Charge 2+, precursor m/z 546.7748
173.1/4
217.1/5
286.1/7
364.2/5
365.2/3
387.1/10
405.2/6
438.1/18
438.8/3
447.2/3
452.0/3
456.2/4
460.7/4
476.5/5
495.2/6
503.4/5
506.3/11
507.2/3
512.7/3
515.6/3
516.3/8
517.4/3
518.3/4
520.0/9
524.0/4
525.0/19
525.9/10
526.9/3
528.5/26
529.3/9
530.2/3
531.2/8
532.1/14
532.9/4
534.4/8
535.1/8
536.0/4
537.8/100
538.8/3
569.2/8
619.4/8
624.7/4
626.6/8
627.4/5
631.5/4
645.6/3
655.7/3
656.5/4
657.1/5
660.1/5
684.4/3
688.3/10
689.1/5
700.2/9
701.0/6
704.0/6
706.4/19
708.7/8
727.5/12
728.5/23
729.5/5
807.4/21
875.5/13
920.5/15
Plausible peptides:
1) (carb)-ELTSLTEEK, 0.85
Bond coverage: 6 of 8; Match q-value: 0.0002; Protein: 4-hydroxy-tetrahydrodipicolinate reductase (dapB, P42976); Residues: 111-119; Taxon: Bacillus subtilis; Stretches of unproven order: E7-K9
Peak annotations:
173.1/4 <b1>
217.1/5 <unassigned>
286.1/7 <b2>
364.2/5 <unassigned>
365.2/3 <unassigned>
387.1/10 <b3>
405.2/6 <y3>
438.1/18 <unassigned>
438.8/3 <unassigned>
447.2/3 <unassigned>
452.0/3 <unassigned>
456.2/4 <b4-H2O>
460.7/4 <y8^2>
476.5/5 <unassigned>
495.2/6 <unassigned>
503.4/5 <unassigned>
506.3/11 <y4>
507.2/3 <y4 13C>
512.7/3 <unassigned>
515.6/3 <unassigned>
516.3/8 <unassigned>
517.4/3 <unassigned>
518.3/4 <unassigned>
520.0/9 <unassigned>
524.0/4 <unassigned>
525.0/19 <unassigned>
525.9/10 <unassigned>
526.9/3 <unassigned>
528.5/26 <unassigned>
529.3/9 <unassigned>
530.2/3 <unassigned>
531.2/8 <unassigned>
532.1/14 <unassigned>
532.9/4 <unassigned>
534.4/8 <unassigned>
535.1/8 <unassigned>
536.0/4 <unassigned>
537.8/100 <parent-H2O^2>
538.8/3 <unassigned>
569.2/8 <b5-H2O>
619.4/8 <y5>
624.7/4 <unassigned>
626.6/8 <unassigned>
627.4/5 <unassigned>
631.5/4 <unassigned>
645.6/3 <unassigned>
655.7/3 <unassigned>
656.5/4 <unassigned>
657.1/5 <unassigned>
660.1/5 <unassigned>
684.4/3 <unassigned>
688.3/10 <b6>
689.1/5 <b6 13C>
700.2/9 <unassigned>
701.0/6 <unassigned>
704.0/6 <unassigned>
706.4/19 <y6>
708.7/8 <unassigned>
727.5/12 <unassigned>
728.5/23 <unassigned>
729.5/5 <unassigned>
807.4/21 <y7>
875.5/13 <unassigned>
920.5/15 <y8>

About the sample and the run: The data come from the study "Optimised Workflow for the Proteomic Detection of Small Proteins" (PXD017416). Sampled organism(s): Bacillus subtilis subsp. subtilis str. 168. Digestion enzyme: trypsin. Fragmentation technique: CID. MS2 resolution: low (0.5 m/z tolerance).